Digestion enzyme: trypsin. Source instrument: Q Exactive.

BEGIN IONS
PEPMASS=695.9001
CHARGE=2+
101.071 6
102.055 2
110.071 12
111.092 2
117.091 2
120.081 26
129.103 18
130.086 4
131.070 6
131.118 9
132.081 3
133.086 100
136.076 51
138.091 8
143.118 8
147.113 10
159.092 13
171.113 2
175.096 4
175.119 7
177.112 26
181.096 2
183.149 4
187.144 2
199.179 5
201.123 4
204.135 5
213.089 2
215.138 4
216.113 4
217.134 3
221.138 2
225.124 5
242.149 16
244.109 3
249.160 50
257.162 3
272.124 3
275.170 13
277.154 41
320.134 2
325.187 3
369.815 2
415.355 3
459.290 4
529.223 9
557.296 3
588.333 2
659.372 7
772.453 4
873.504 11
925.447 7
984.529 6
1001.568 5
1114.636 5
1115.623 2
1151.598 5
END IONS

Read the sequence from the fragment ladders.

Charge 2+ and m/z 695.9001 put the neutral mass of the precursor at 1389.786 Da.

y ladder, read from the C-terminal end, beginning with water plus a proton (19.018):
y1 147.113: +128.095 = K
y2 204.135: +57.022 = G
y3 275.170: +71.035 = A
y5 459.290: +184.120 = a gap, perhaps A + L/I
y6 588.333: +129.043 = E
y7 659.372: +71.039 = A
y8 772.453: +113.081 = L/I
y9 873.504: +101.051 = T
y10 1001.568: +128.064 = Q
y11 1114.636: +113.068 = L/I
MH+ - last y ion: 276.16 = a gap, perhaps L/I + Y

These steps get as far as <gap 276.16>LQTLAE<gap 184.120>AGK, leaving the gaps open. Leu and Ile weigh the same, so both are written L.

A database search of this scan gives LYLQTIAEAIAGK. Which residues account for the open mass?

LY accounts for the 276.16 gap (calc. 276.147).
AI accounts for the 184.120 gap (calc. 184.121).
The peptide's calculated mass is 1389.787 Da.

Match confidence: 99%
Fragment assignments:
101.07	imm(Q)
102.06	imm(E)
129.10	y1-H2O
130.09	y1-NH3
136.08	imm(Y)
147.11	y1
204.14	y2
242.15	internal IAG
249.16	a2
257.16	y3-H2O
272.12	internal AEA
275.17	y3
277.15	b2
459.29	y5
588.33	y6
659.37	y7
772.45	y8
873.50	y9
984.53	y10-NH3
1001.57	y10
1114.64	y11